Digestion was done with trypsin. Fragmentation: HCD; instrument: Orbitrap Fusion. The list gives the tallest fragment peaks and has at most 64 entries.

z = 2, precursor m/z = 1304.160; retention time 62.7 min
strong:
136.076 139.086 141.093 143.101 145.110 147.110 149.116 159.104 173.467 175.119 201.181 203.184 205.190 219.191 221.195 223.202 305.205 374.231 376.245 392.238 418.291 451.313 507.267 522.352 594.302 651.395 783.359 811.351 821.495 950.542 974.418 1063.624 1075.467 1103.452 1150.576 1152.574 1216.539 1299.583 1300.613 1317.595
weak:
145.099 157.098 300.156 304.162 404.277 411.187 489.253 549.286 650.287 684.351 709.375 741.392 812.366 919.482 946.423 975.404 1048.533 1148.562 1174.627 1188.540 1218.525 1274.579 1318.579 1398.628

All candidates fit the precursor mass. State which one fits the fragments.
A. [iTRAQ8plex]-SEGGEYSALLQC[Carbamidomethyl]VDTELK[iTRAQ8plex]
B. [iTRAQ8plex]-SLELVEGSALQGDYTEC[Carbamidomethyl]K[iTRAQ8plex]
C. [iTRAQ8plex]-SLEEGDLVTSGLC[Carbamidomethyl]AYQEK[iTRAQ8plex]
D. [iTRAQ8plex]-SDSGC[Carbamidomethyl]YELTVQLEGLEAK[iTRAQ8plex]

Candidate D, [iTRAQ8plex]-SDSGC[Carbamidomethyl]YELTVQLEGLEAK[iTRAQ8plex]. The matched b and y ions number 2 for A, 2 for B, 3 for C and 14 for D.

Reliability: 0.99
Peak identities: y1 at 451.313, b2 at 507.267, b7 at 1103.452, y2 at 522.352, b8 at 1216.539, y5 at 821.495, b5 at 811.351, b1 at 392.238, b9-H2O at 1299.583, b6 at 974.418, b3 at 594.302, y6 at 950.542, b9 at 1317.595, a7 at 1075.467, Imm-Y at 136.076, y7 at 1063.624, a5 at 783.359, y3 at 651.395, a6 at 946.423, b2-H2O at 489.253, b10-H2O at 1398.628, a8 at 1188.540, int(LEG) at 300.156